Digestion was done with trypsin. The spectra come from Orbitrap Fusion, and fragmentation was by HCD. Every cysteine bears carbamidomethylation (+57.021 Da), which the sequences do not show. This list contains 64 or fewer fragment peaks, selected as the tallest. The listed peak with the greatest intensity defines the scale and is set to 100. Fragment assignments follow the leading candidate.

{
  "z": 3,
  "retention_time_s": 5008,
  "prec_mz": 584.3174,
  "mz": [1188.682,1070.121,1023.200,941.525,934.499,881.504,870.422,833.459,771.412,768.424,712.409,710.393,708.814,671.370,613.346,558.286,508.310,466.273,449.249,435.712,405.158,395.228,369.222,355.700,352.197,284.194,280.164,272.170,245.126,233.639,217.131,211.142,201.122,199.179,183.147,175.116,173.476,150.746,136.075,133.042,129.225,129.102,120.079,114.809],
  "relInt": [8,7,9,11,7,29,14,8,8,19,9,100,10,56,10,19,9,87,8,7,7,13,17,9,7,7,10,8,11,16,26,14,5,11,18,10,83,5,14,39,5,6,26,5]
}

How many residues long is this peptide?
It has 15 residues.

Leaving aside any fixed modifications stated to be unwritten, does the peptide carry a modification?
Modifications to report: none.

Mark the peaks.
- y1, 175.116
- y2, 272.170
- y3, 369.222
- y4, 466.273
- y4++, 233.639
- y5, 613.346
- y6, 710.393
- y6++, 355.700
- y7, 870.422
- y7++, 435.712
- b2, 211.142
- b4, 395.228
- b5, 508.310
- b6, 671.370
- b7, 768.424
- b8, 881.504
- y3-NH3, 352.197
- y4-NH3, 449.249
- a2, 183.147
- int(SI), 201.122
- int(PF-CO), 217.131
- int(PF), 245.126
- int(CPF), 405.158
- int(PPSIY), 558.286
- Imm-F, 120.079
- Imm-C(cam), 133.042
- Imm-Y, 136.075

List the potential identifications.
- IPPSIYPICPFPPPR	0.99

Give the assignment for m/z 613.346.
m/z 613.346 = y5; the last 5 residues (FPPPR), charge 1+.